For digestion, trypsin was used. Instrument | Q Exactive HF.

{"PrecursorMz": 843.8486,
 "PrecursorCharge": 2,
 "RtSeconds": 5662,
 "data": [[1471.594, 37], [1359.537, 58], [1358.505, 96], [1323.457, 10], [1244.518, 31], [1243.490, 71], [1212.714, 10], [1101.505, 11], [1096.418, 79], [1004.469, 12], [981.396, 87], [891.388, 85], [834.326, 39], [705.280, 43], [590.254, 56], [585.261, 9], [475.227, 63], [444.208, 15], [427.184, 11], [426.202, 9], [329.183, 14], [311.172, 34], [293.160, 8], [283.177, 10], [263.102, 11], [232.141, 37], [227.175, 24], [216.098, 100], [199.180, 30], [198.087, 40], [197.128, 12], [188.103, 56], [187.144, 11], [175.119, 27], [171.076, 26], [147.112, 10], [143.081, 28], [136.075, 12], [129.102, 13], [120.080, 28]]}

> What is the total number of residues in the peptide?
14 residues.

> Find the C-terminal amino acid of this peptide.
That is arginine (R).

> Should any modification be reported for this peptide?
No, none.

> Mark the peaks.
175.119 y1 +R, 232.141 y2 +G, 475.227 y4 +NE, 590.254 y5 +D, 705.280 y6 +D, 834.326 y7 +E, 981.396 y8 +F, 1096.418 y9 +D, 1243.490 y10 +F, 1358.505 y11 +D, 1471.594 y12 +L, 216.098 b2 +NT, 329.183 b3 +L, 444.208 b4 +D, 198.087 b2-H2O, 311.172 b3-H2O, 426.202 b4-H2O, 427.184 b4-NH3, 188.103 a2, 263.102 internal DF, 120.080 Imm-F

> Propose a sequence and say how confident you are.
NTLDFDFEDDNEGR
P(correct): 99%

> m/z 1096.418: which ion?
For m/z 1096.418, the assignment is y9: the last 9 residues (DFEDDNEGR), charge 1+.